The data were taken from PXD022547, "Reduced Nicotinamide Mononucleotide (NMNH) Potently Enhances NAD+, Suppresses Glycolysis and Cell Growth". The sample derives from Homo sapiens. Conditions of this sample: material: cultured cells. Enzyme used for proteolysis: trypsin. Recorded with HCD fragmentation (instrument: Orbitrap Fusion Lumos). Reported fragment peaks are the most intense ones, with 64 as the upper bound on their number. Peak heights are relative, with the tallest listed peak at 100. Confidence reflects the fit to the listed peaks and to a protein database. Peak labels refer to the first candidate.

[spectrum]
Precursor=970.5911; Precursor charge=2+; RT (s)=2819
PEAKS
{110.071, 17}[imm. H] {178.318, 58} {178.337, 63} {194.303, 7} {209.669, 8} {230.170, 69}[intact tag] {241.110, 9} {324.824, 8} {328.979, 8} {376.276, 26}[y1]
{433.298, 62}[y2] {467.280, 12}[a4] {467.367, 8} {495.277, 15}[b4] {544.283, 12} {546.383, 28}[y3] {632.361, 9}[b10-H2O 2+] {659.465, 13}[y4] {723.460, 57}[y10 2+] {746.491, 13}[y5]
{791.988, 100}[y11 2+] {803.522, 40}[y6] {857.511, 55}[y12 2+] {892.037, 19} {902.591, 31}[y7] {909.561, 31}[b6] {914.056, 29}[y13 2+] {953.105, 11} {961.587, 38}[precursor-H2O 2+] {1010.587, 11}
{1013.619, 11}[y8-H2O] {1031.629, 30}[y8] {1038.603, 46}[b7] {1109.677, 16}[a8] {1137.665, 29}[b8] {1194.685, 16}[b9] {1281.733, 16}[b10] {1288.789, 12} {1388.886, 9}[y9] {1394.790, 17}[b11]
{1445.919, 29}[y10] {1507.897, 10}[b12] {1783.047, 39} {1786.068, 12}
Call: LLMHGK(tmt)EVGSIIGK(tmt) (prob. 99%)
Modifications: a TMT 6/10/11-plex tag on K6 and a TMT 6/10/11-plex tag on K14; Precursor mass error: -0.9 ppm; Order not shown by the fragments: none